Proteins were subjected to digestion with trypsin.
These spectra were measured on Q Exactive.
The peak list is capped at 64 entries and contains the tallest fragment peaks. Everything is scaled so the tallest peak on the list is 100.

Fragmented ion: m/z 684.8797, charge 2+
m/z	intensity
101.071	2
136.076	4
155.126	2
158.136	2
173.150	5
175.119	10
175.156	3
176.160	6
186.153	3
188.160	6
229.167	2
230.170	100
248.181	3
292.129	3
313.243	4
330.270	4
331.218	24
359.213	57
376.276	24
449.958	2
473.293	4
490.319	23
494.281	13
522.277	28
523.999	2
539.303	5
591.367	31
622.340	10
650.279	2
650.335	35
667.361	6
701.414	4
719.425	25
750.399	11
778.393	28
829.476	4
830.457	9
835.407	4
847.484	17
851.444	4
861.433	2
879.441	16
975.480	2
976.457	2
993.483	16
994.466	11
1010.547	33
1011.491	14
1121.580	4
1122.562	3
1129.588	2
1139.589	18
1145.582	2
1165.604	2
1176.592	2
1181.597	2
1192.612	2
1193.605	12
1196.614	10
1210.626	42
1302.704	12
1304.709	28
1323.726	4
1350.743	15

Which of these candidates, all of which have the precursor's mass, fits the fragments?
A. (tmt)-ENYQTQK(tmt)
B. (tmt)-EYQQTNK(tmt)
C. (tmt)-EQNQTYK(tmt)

B, i.e. (tmt)-EYQQTNK(tmt). Totals of matched b and y ions: 4 for A, 12 for B and 4 for C.

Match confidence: 99%
Peak identities: 230.17 intact tag, 359.21 b1, 650.34 b3, 1010.55 y6, 591.37 y3, 778.39 b4, 522.28 b2, 719.43 y4, 376.28 y1, 331.22 a1, 490.32 y2, 847.48 y5, 993.48 b6, 879.44 b5, 494.28 a2, 750.40 a4, 622.34 a3, 830.46 y5-NH3, 473.29 y2-NH3, 829.48 y5-H2O, 701.41 y4-H2O, 136.08 imm. Y, 851.44 a5, 292.13 int YQ, 975.48 b6-H2O, 976.46 b6-NH3, 101.07 imm. Q, 861.43 b5-H2O